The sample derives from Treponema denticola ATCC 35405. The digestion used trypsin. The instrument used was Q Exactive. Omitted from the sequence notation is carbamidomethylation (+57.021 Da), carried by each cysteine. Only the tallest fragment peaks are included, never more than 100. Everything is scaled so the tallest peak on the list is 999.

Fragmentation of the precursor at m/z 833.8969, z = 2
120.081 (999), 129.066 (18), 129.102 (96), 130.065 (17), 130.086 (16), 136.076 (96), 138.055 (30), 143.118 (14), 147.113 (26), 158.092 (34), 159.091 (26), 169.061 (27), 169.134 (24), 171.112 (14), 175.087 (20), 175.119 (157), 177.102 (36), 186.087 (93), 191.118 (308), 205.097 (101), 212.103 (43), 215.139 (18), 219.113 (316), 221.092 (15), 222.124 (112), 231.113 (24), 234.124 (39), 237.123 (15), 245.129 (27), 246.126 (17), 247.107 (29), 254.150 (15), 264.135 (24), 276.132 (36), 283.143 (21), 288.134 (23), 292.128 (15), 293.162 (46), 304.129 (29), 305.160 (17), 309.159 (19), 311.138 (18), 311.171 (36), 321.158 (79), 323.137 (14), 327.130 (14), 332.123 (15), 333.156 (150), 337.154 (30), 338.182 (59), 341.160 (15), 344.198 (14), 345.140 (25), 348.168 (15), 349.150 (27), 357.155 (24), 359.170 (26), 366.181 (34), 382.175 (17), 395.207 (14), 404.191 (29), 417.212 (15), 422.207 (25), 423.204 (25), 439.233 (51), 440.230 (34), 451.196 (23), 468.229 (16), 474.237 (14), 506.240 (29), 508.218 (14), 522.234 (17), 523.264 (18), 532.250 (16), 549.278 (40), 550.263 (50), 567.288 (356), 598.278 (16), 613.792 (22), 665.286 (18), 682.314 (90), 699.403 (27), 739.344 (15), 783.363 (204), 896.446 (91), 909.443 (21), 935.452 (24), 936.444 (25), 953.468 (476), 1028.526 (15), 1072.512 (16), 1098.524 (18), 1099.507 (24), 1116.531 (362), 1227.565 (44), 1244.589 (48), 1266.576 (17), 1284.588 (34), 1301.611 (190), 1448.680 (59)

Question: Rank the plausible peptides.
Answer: FAFGQYGLTDQTYR
Est. probability: 0.99
Other contenders: none found

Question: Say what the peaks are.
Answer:
120.08 → imm. F
136.08 → imm. Y
143.12 → int. GL-CO
158.09 → y1-NH3
171.11 → int. GL
175.12 → y1
177.10 → int. FG-CO
186.09 → int. GQ
191.12 → a2
205.10 → int. FG
215.14 → int. LT
219.11 → b2
221.09 → int. YG
264.14 → int. QY-CO
276.13 → int. AFG
292.13 → int. QY
321.16 → y2-NH3
327.13 → int. TDQ-H2O
333.16 → int. FGQ
338.18 → y2
345.14 → int. TDQ
348.17 → b3-H2O
349.15 → int. GQY
366.18 → b3
395.21 → a4
404.19 → int. AFGQ
422.21 → y3-NH3
423.20 → b4
439.23 → y3
468.23 → y8-H2O^2
549.28 → y4-H2O
550.26 → y4-NH3
567.29 → y4
613.79 → y10-H2O^2
665.29 → y5-NH3
682.31 → y5
783.36 → y6
896.45 → y7
935.45 → y8-H2O
936.44 → y8-NH3
953.47 → y8
1098.52 → y9-H2O
1099.51 → y9-NH3
1116.53 → y9
1227.57 → y10-NH3
1244.59 → y10
1284.59 → y11-NH3
1301.61 → y11
1448.68 → y12